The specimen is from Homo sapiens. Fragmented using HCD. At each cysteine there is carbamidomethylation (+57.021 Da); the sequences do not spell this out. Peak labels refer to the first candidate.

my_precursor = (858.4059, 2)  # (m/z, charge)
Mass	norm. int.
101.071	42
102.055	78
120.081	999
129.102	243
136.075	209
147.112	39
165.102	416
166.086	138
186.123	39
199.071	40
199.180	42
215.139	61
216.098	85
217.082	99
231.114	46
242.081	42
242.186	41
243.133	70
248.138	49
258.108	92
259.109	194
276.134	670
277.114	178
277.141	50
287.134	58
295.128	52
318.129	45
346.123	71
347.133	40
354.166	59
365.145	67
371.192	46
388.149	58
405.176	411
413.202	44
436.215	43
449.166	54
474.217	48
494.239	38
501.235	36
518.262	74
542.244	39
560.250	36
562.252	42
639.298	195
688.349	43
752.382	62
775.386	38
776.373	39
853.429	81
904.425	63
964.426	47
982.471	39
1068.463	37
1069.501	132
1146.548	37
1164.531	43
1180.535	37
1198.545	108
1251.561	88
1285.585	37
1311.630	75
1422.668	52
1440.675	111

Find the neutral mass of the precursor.
The m/z less the proton mass (1.00728), all multiplied by 2, is 1714.797 Da.

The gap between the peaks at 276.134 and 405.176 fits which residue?
The gap amounts to 129.042; the matching residue is glutamate (E) at residue mass 129.043.

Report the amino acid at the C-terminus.
F = phenylalanine.

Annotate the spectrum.
166.086 -> y1; 295.128 -> y2; 639.298 -> y5; 752.382 -> y6; 853.429 -> y7; 982.471 -> y8; 1069.501 -> y9; 1198.545 -> y10; 1311.630 -> y11; 1440.675 -> y12; 276.134 -> b2; 405.176 -> b3; 518.262 -> b4; 964.426 -> b8; 1180.535 -> y10-H2O; 1422.668 -> y12-H2O; 259.109 -> b2-NH3; 388.149 -> b3-NH3; 501.235 -> b4-NH3; 248.138 -> a2; 199.071 -> int. ES-H2O; 215.139 -> int. TL; 217.082 -> int. ES; 242.186 -> int. LK; 243.133 -> int. EL; 258.108 -> int. QE; 318.129 -> int. SET; 346.123 -> int. ESE; 371.192 -> int. QEL; 474.217 -> int. KSEE; 101.071 -> Q immonium; 102.055 -> E immonium; 120.081 -> F immonium

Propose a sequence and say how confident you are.
- FQELESETLKSEEF - 99%

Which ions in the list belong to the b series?
b2, b3, b4 and b8.

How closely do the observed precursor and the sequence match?
The error is +2.0 ppm relative to the theoretical m/z of 858.4042.

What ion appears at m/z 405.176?
m/z 405.176 is assigned as b3, that is, the first 3 residues (FQE), charge 1+.

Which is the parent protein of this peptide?
Prostatic acid phosphatase (ACP3, P15309), residues 164 to 177.